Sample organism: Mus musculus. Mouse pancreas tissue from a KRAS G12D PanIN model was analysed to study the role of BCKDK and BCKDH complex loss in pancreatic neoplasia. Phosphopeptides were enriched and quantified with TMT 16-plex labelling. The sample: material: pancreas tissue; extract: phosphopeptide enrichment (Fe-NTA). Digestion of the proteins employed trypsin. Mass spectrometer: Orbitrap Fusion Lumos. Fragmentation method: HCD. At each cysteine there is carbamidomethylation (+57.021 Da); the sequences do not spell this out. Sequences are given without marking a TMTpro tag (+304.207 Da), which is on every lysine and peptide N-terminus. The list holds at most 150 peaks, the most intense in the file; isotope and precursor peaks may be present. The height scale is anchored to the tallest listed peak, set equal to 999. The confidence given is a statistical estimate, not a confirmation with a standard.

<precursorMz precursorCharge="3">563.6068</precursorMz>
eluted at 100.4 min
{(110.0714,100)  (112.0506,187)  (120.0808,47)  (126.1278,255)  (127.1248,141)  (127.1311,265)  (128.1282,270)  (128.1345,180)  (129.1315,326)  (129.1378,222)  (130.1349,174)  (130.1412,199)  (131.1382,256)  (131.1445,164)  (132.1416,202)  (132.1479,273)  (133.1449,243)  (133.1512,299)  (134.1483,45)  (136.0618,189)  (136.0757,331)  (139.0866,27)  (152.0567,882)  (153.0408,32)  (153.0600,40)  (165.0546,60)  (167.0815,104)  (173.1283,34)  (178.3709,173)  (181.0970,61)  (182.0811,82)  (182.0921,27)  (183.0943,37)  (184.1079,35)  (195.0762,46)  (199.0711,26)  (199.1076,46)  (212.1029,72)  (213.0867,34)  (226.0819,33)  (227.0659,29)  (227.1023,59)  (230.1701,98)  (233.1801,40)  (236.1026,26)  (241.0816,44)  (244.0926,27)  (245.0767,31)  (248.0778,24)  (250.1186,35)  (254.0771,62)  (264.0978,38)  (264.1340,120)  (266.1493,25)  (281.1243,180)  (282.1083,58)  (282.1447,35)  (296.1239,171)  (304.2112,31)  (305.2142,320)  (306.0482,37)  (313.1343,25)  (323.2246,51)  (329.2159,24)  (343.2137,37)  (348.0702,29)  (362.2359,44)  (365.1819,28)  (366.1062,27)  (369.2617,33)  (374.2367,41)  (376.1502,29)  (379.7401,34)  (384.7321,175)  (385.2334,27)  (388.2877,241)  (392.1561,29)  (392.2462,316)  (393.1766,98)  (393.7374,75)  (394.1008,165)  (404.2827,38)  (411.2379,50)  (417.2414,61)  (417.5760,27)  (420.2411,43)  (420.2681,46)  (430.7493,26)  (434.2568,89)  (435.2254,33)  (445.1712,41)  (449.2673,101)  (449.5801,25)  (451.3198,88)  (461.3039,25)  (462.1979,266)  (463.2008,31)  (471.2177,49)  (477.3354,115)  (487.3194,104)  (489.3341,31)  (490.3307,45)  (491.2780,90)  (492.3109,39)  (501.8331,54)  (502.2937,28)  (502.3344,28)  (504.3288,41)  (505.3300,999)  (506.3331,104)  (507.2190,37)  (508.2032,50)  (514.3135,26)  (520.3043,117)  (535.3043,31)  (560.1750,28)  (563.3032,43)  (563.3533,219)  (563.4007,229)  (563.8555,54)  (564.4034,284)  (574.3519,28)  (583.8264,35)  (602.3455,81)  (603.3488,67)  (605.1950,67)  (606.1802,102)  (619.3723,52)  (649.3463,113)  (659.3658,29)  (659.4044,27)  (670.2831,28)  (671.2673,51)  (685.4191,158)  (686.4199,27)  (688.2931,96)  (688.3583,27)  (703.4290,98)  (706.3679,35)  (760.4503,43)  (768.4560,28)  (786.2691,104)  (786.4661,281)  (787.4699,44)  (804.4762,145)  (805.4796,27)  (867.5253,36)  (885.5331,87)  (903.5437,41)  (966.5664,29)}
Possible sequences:
  SLPTTVPES(ph)PNY, high, 99%
Elemental formula: C66[13C]7H115N14[15N]2O27P; Monoisotopic mass: 1687.8031 Da; Mass error: -2.7 ppm; Source protein: La-related protein 1 (Larp1, Q6ZQ58); Organism: Mus musculus; Residues whose order the peaks leave open: P3-T4, P7-E8
Fragment ions: 126.13 tag reporter, 127.12 tag reporter, 127.13 tag reporter, 128.13 tag reporter, 128.13 tag reporter, 129.13 tag reporter, 129.14 tag reporter, 130.13 tag reporter, 130.14 tag reporter, 131.14 tag reporter, 131.14 tag reporter, 132.14 tag reporter, 132.15 tag reporter, 133.14 tag reporter, 133.15 tag reporter, 134.15 tag reporter, 136.08 imm Y, 182.08 y1+, 296.12 y2+, 305.21 cleaved tag, 376.15 y3-NH3+, 392.25 b1+, 393.18 y3+, 394.10 int PES(ph), 462.20 y4-H3PO4+, 463.20 y4-H3PO4+ M+1, 477.34 a2+, 487.32 b2-H2O+, 505.33 b2+, 506.33 b2+ M+1, 560.18 y4+, 605.20 int PES(ph)PN, 685.42 b4-H2O+, 686.42 b4-H2O+ M+1, 688.29 y6-H3PO4+, 703.43 b4+, 786.27 y6+, 786.47 b5-H2O+, 787.47 b5-H2O+ M+1, 804.48 b5+, 805.48 b5+ M+1, 885.53 b6-H2O+, 903.54 b6+